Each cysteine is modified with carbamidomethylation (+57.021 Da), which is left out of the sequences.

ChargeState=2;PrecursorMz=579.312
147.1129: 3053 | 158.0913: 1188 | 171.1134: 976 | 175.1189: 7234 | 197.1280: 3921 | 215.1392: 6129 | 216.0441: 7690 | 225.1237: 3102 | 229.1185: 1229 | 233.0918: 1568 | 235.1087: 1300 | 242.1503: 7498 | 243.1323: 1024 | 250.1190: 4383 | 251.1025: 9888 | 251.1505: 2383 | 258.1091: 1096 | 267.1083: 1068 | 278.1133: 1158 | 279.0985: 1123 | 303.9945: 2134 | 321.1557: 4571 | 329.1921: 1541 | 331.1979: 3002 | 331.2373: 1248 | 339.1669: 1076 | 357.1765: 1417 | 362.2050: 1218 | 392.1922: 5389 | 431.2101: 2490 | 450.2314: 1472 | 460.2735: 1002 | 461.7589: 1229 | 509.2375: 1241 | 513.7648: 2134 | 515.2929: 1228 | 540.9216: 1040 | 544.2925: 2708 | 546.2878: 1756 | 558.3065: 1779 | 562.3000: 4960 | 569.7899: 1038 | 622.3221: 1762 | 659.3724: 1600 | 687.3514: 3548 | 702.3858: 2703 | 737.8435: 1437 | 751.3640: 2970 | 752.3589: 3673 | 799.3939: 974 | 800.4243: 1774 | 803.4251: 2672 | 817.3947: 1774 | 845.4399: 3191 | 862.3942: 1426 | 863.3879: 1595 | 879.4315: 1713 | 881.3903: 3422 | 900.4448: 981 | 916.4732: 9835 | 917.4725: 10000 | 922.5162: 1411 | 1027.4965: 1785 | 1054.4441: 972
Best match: IQAGEISQPSK [99%]
Molecular formula: C49H84N14O18; Matched intensity: 27%; Measured neutral mass: 1156.609 Da; Residues the ladder does not order: I1-Q2, G4-E5, S7-Q8, P9-S10
Fragment assignments: 917.4725 -> y9 isotope, 916.4732 -> y9, 242.1503 -> b2, 845.4399 -> y8, 225.1237 -> b2-NH3, 147.1129 -> y1, 331.1979 -> y3, 513.7648 -> y10-H2O++, 546.2878 -> y5, 659.3724 -> y6, 450.2314 -> y9-NH3++, 258.1091 -> int. AGE
Likely co-fragmented peptide: DYQELM[Oxidation]NTK/2 at m/z 579.26, with 279.0985 -> b2, 362.2050 -> y3, 509.2375 -> y4, 622.3221 -> y5, 751.3640 -> y6

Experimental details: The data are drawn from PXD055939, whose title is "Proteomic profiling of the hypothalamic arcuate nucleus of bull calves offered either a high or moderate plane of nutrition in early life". In terms of species, the sample is from Bos taurus. Protease: trypsin. The peptide ions were fragmented by HCD; the mass spectrometer was Q Exactive HF.